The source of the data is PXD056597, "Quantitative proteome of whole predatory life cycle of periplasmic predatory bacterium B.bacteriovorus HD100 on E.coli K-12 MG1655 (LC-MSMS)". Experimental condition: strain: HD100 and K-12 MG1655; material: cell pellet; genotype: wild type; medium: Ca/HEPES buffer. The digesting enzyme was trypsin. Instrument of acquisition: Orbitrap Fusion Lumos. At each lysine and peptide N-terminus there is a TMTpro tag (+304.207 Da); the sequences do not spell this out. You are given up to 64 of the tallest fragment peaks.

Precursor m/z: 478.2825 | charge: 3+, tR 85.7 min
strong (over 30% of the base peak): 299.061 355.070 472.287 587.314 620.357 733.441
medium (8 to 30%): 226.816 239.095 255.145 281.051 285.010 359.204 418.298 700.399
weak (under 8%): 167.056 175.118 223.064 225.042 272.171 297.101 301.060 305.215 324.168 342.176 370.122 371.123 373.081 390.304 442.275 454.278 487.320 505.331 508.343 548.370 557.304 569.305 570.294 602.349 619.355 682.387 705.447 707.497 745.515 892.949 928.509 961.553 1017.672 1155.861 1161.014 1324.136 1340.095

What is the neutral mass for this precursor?
1431.826 Da, i.e. (m/z − 1.00728) × 3.

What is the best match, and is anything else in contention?
LSDLLDLSPR 0.99

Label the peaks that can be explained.
620.357	b3
587.314	y5
472.287	y4
733.441	b4
359.204	y3
255.145	y2-NH3
418.298	b1
700.399	y6
272.171	y2
705.447	a4
175.118	y1
505.331	b2
961.553	b6
342.176	y3-NH3
305.215	intact tag
454.278	y4-H2O
487.320	b2-H2O
390.304	a1
569.305	y5-H2O
602.349	b3-H2O
682.387	y6-H2O
928.509	y8

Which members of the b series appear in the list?
b1, b2, b3, b4 and b6.

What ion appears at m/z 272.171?
What appears at m/z 272.171 is y2, namely the last 2 residues (PR), charge 1+.

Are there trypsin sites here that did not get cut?
Count: 0.

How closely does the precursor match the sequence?
Using the theoretical m/z of 478.2825, one obtains an error of -0.1 ppm.